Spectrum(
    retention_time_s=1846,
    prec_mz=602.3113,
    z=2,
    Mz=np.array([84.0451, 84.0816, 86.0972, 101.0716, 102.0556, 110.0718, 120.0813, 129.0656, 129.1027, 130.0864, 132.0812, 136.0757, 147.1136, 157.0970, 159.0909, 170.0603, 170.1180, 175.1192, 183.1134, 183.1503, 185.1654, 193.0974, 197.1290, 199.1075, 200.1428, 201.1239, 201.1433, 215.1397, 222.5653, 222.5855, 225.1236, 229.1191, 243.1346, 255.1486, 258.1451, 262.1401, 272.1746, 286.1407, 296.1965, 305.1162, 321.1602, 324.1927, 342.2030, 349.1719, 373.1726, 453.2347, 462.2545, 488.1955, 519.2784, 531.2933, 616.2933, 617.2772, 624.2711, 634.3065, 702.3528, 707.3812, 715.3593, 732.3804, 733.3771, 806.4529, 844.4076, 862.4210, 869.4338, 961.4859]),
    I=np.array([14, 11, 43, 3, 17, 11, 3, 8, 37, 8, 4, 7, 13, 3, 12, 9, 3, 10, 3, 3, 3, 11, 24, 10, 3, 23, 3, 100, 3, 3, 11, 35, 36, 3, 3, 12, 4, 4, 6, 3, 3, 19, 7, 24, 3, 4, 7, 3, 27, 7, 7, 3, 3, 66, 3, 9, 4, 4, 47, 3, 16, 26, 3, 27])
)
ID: EIVEVN[Deamidated]GLSDK
Assignment confidence: 0.99
PTMs: deamidation on N6
Elemental formula: C51H86N12O21
Monoisotopic mass: 1202.6030 Da
Precursor mass error: +4.1 ppm
Bonds covered: 9 of 10
Protein match: type I protein arginine methyltransferase (SMACR_05186, A0A8S8ZTW4)
Precursor neutral mass: 1202.608 Da
Order taken from the database: E1-I2
Fragment assignments:
- E-H2O immonium, 84.0451
- K-NH3 immonium, 84.0816
- L/I immonium, 86.0972
- a1, 102.0556
- y1-H2O, 129.1027
- y1-NH3, 130.0864
- y1, 147.1136
- LS-H2O internal, 183.1134
- LS internal, 201.1239
- a2, 215.1397
- b2-H2O, 225.1236
- VE internal, 229.1191
- b2, 243.1346
- GLS internal, 258.1451
- y2, 262.1401
- N[Deamidated]GL internal, 286.1407
- b3-H2O, 324.1927
- b3, 342.2030
- y3, 349.1719
- N[Deamidated]GLS internal, 373.1726
- b4-H2O, 453.2347
- y4, 462.2545
- y5, 519.2784
- y6-H2O, 616.2933
- y6-NH3, 617.2772
- y6, 634.3065
- y7-H2O, 715.3593
- y7, 733.3771
- y8-H2O, 844.4076
- y8, 862.4210
- y9, 961.4859

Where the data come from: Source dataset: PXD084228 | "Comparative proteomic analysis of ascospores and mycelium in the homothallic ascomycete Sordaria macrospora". Source species: Sordaria macrospora. The sample: genotype: wild type; medium: SWG medium. Proteins were digested with trypsin. Mass spectrometer: Q Exactive HF. Fragmentation method: HCD.